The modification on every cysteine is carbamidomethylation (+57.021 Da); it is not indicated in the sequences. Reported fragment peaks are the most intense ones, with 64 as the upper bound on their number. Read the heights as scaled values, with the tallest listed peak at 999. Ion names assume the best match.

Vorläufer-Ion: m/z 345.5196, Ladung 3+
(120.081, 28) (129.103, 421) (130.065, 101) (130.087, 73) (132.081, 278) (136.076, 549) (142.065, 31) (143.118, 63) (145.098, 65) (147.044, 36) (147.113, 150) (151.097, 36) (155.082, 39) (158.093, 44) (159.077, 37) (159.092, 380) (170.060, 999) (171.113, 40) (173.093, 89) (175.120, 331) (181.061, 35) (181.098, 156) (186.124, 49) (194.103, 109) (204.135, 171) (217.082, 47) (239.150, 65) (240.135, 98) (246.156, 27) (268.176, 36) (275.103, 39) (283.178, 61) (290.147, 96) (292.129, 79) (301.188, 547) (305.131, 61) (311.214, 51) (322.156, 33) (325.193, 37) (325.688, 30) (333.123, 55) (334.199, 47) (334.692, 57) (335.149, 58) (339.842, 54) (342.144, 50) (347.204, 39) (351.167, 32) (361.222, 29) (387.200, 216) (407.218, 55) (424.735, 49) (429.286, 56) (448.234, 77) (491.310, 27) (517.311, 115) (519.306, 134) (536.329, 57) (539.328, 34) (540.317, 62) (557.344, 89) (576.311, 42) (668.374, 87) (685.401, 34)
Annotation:
147.113: y1 +K
204.135: y2 +G
301.188: y3 +P
151.097: y3^2
429.286: y4 +K
557.344: y5 +Q
685.401: y6 +Q
424.735: y7^2 +Y
129.103: y1-18
130.087: y1-17
186.124: y2-18
283.178: y3-18
540.317: y5-17
668.374: y6-17
334.692: y6-17^2
322.156: a2
339.842: parent-17^3
136.076: immonium Y
159.092: immonium W
Match: WYQQKPGK, 99%
Monoisotopic mass: 1033.5345 Da
Explained intensity: 41%
Backbone bonds with an ion: 7 of 7
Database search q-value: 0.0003
Specificity: one end was not made by the enzyme
Stretches of unproven order: none

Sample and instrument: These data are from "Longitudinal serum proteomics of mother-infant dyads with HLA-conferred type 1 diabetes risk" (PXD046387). The sample was obtained from Homo sapiens. Serum diluted in 8 M urea, reduced (DTT), alkylated (IAA), trypsin digested, SepPak desalted; 500 ng on EASY-nLC 1200 with 40 cm C18 column, Q Exactive HF, data-dependent top-15 HCD. Experimental condition: material: serum; clinical group: HLA-conferred type 1 diabetes risk; time: time of delivery. Digestion of the proteins employed trypsin. How were the spectra acquired? On Q Exactive HF, using HCD.